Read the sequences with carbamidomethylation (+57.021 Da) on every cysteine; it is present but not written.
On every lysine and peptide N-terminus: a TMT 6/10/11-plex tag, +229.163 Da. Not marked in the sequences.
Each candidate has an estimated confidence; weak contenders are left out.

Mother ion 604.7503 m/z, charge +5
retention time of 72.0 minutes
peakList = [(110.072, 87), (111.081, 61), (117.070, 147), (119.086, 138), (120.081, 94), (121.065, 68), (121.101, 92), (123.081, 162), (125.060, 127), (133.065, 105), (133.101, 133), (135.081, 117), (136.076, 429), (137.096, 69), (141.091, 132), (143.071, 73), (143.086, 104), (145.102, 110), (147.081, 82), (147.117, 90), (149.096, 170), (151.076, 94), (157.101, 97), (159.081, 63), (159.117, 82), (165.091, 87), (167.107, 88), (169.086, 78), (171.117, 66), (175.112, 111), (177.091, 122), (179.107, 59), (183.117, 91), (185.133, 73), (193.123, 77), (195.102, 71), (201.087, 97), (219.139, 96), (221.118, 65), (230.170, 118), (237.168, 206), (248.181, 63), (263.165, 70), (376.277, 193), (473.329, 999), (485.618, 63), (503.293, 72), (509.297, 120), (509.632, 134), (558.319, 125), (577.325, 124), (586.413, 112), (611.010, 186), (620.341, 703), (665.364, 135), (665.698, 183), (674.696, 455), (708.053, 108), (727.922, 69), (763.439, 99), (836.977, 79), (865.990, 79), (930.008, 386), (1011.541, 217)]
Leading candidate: SDVTHKQLSAFGEYVAEILPK
Certainty: 0.90
Other contenders: -
Calculated monoisotopic mass: 3018.6999 Da
Precursor error: +5.0 ppm
Cleavages seen: 9 of 20
Protein: NADH dehydrogenase [ubiquinone] iron-sulfur protein 3, mitochondrial (Ndufs3, Q9DCT2)
Taxon: Mus musculus
Neutral mass: 3018.715 Da
Peak annotations: [(376.277, "y1"), (473.329, "y2"), (237.168, "y2(2+)"), (586.413, "y3"), (727.922, "b9(2+)"), (485.618, "b9(3+)"), (763.439, "b10(2+)"), (509.297, "b10(3+)"), (836.977, "b11(2+)"), (558.319, "b11(3+)"), (577.325, "b12(3+)"), (930.008, "b13(2+)"), (620.341, "b13(3+)"), (1011.541, "b14(2+)"), (674.696, "b14(3+)"), (201.087, "int(AE)"), (110.072, "imm. H"), (120.081, "imm. F"), (136.076, "imm. Y"), (230.170, "whole tag"), (509.632, "b10(3+) 13C")]

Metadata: Sample: Mus musculus. Recorded for this sample: strain: C57BL/6N; material: small intestine; extract: glycopeptide enriched (ZIC-HILIC); sex: 5 male and 5 female mice plus pooled reference in one TMT set. The proteins underwent trypsin digestion. The spectra come from Orbitrap Exploris 240, and fragmentation was by HCD.